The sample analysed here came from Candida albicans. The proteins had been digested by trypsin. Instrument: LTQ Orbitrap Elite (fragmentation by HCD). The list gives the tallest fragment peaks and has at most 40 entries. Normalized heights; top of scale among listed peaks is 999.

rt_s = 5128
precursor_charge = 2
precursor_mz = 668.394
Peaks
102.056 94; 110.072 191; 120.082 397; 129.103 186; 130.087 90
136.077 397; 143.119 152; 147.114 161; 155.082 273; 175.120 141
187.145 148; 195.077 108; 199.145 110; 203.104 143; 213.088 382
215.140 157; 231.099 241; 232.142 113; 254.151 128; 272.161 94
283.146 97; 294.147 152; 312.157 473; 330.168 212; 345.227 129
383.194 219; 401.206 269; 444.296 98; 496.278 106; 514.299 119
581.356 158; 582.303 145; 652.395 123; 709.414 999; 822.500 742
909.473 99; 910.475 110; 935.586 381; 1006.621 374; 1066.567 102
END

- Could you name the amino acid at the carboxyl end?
  Arginine, symbol R.

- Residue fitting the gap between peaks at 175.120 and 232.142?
  Subtraction gives 57.022, which matches the residue mass of glycine (G) (57.021).

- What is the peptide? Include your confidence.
  #1 ETVALLGAHVLGR 99%

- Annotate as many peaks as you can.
  102.056 -> a1, 110.072 -> immonium H, 175.120 -> y1, 203.104 -> a2, 213.088 -> b2-18, 231.099 -> b2, 232.142 -> y2, 254.151 -> internal TVA-18, 272.161 -> internal TVA, 312.157 -> b3-18, 330.168 -> b3, 345.227 -> y3, 383.194 -> b4-18, 401.206 -> b4, 444.296 -> y4, 581.356 -> y5, 652.395 -> y6, 709.414 -> y7, 822.500 -> y8, 935.586 -> y9, 1006.621 -> y10